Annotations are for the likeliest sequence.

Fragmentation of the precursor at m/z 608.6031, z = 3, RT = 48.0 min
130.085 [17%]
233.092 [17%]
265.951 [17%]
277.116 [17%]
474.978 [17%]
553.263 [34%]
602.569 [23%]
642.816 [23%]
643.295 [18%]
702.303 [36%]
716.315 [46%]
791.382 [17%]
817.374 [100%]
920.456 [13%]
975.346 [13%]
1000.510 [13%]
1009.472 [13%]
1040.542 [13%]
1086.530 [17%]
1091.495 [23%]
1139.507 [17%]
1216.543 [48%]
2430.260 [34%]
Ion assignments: 553.263 -> y4; 716.315 -> y5 +Y; 817.374 -> y6 +T; 233.092 -> b2 +MT; 702.303 -> b7-H2O
Suggested sequence: MTSLTDADTATYFC[Carbamidomethyl]AR (90%)
PTMs: carbamidomethylation on C14; Elemental formula: C76H118N20O28S2; Explained intensity: 40%; Neutral mass: 1822.787 Da; Stretches of unproven order: M1-T2, S3-A10, F13-R16

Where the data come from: Digested with trypsin.